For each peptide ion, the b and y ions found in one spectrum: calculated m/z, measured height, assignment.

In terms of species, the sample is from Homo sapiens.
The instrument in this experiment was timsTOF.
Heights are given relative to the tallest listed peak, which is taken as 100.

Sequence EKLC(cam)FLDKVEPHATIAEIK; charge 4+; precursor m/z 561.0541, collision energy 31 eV
  260.197 (rel. int. 40) y2
  287.184 (rel. int. 28) y5^2
  371.229 (rel. int. 33) b3
  389.239 (rel. int. 43) y3
  441.756 (rel. int. 51) y8^2
  460.277 (rel. int. 13) y4
  490.282 (rel. int. 49) y9^2
  531.260 (rel. int. 12) b4
  567.305 (rel. int. 59) b9^2
  573.361 (rel. int. 34) y5
  604.338 (rel. int. 17) y11^2
  631.826 (rel. int. 25) b10^2
  668.385 (rel. int. 24) y12^2
  674.408 (rel. int. 100) y6
  680.352 (rel. int. 50) b11^2
  725.899 (rel. int. 24) y13^2
  745.445 (rel. int. 9) y7
  748.882 (rel. int. 33) b12^2
  782.441 (rel. int. 20) y14^2
  791.412 (rel. int. 13) b6
  834.924 (rel. int. 18) b14^2
  855.975 (rel. int. 28) y15^2
  882.504 (rel. int. 28) y8
  906.439 (rel. int. 30) b7
  926.985 (rel. int. 39) b16^2
  979.557 (rel. int. 36) y9
  991.506 (rel. int. 11) b17^2
  1034.534 (rel. int. 21) b8
  1108.600 (rel. int. 21) y10
  1207.668 (rel. int. 21) y11

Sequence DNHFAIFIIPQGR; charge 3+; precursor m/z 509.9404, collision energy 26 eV
  367.136 (rel. int. 51) b3
  457.252 (rel. int. 42) y4
  570.336 (rel. int. 28) y5
  585.242 (rel. int. 66) b5
  683.420 (rel. int. 26) y6
  698.326 (rel. int. 15) b6
  830.488 (rel. int. 21) y7
  845.394 (rel. int. 100) b7
  958.478 (rel. int. 28) b8

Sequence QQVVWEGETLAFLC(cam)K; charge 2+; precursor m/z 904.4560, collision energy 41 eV
  257.124 (rel. int. 74) b2
  307.143 (rel. int. 61) y2
  356.193 (rel. int. 56) b3
  420.228 (rel. int. 77) y3
  455.261 (rel. int. 100) b4
  567.296 (rel. int. 46) y4
  638.333 (rel. int. 21) y5
  641.341 (rel. int. 39) b5
  751.417 (rel. int. 52) y6
  770.383 (rel. int. 39) b6
  852.465 (rel. int. 29) y7
  956.447 (rel. int. 49) b8
  981.507 (rel. int. 24) y8
  1038.529 (rel. int. 48) y9
  1057.495 (rel. int. 26) b9
  1167.571 (rel. int. 59) y10
  1170.579 (rel. int. 26) b10
  1241.616 (rel. int. 59) b11
  1353.651 (rel. int. 65) y11
  1388.684 (rel. int. 34) b12
  1452.719 (rel. int. 31) y12
  1551.788 (rel. int. 41) y13

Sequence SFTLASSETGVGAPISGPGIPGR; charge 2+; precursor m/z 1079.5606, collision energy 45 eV
  232.140 (rel. int. 7) y2
  329.193 (rel. int. 100) y3
  336.155 (rel. int. 10) b3
  442.277 (rel. int. 13) y4
  449.239 (rel. int. 14) b4
  499.299 (rel. int. 8) y5
  520.277 (rel. int. 9) b5
  596.352 (rel. int. 14) y6
  607.309 (rel. int. 10) b6
  653.373 (rel. int. 18) y7
  694.341 (rel. int. 6) b7
  740.405 (rel. int. 15) y8
  823.383 (rel. int. 7) b8
  853.489 (rel. int. 5) y9
  924.431 (rel. int. 7) b9
  950.542 (rel. int. 28) y10
  981.452 (rel. int. 10) b10
  1021.579 (rel. int. 8) y11
  1078.600 (rel. int. 33) y12
  1080.521 (rel. int. 13) b11
  1137.542 (rel. int. 7) b12
  1177.669 (rel. int. 12) y13
  1208.579 (rel. int. 29) b13
  1234.690 (rel. int. 5) y14
  1335.738 (rel. int. 8) y15
  1418.716 (rel. int. 6) b15
  1464.781 (rel. int. 9) y16
  1551.812 (rel. int. 5) y17
  1562.770 (rel. int. 6) b17
  1638.845 (rel. int. 7) y18
  1659.822 (rel. int. 5) b18

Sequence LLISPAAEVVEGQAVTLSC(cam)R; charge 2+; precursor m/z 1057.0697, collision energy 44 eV
  340.259 (rel. int. 52) b3
  422.182 (rel. int. 100) y3
  427.292 (rel. int. 39) b4
  535.266 (rel. int. 56) y4
  595.381 (rel. int. 60) b6
  636.313 (rel. int. 55) y5
  666.419 (rel. int. 80) b7
  735.382 (rel. int. 77) y6
  795.461 (rel. int. 58) b8
  806.419 (rel. int. 50) y7
  894.529 (rel. int. 40) b9
  991.499 (rel. int. 27) y9
  993.598 (rel. int. 79) b10
  1179.662 (rel. int. 83) b12
  1219.610 (rel. int. 63) y11
  1318.678 (rel. int. 89) y12
  1378.758 (rel. int. 65) b14
  1477.826 (rel. int. 49) b15

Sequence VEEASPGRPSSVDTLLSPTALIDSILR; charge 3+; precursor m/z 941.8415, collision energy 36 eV
  229.118 (rel. int. 41) b2
  358.161 (rel. int. 49) b3
  415.261 (rel. int. 38) y7^2
  429.198 (rel. int. 31) b4
  488.319 (rel. int. 30) y4
  516.230 (rel. int. 24) b5
  549.830 (rel. int. 90) y10^2
  593.346 (rel. int. 43) y11^2
  598.799 (rel. int. 53) b12^2
  603.346 (rel. int. 46) y5
  649.888 (rel. int. 22) y12^2
  706.836 (rel. int. 52) b14^2
  716.430 (rel. int. 39) y6
  763.378 (rel. int. 100) b15^2
  819.920 (rel. int. 59) b16^2
  826.405 (rel. int. 17) b8
  829.514 (rel. int. 25) y7
  863.436 (rel. int. 44) b17^2
  998.005 (rel. int. 63) b20^2
  1001.599 (rel. int. 33) y9
  1097.522 (rel. int. 28) b11
  1098.652 (rel. int. 47) y10
  1111.089 (rel. int. 57) b22^2
  1154.647 (rel. int. 35) y22^2
  1168.603 (rel. int. 45) b23^2
  1185.684 (rel. int. 45) y11
  1196.591 (rel. int. 32) b12
  1298.203 (rel. int. 15) y25^2
  1298.768 (rel. int. 26) y12
  1412.665 (rel. int. 25) b14

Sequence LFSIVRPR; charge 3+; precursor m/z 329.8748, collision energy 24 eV
  272.172 (rel. int. 60) y2
  320.716 (rel. int. 100) y5^2
  364.232 (rel. int. 65) y6^2
  428.273 (rel. int. 66) y3
  437.767 (rel. int. 94) y7^2
  527.341 (rel. int. 31) y4
  640.425 (rel. int. 29) y5
  716.445 (rel. int. 33) b6
  727.457 (rel. int. 35) y6

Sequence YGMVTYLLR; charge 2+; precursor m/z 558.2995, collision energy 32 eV
  221.092 (rel. int. 25) b2
  288.203 (rel. int. 41) y2
  352.133 (rel. int. 45) b3
  401.287 (rel. int. 31) y3
  564.350 (rel. int. 30) y4
  665.398 (rel. int. 77) y5
  764.466 (rel. int. 100) y6
  895.507 (rel. int. 51) y7
  952.528 (rel. int. 59) y8

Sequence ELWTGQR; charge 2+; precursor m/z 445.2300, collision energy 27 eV
  303.178 (rel. int. 11) y2
  360.199 (rel. int. 15) y3
  429.213 (rel. int. 24) b3
  461.247 (rel. int. 90) y4
  530.261 (rel. int. 18) b4
  647.326 (rel. int. 100) y5
  715.341 (rel. int. 5) b6
  760.410 (rel. int. 8) y6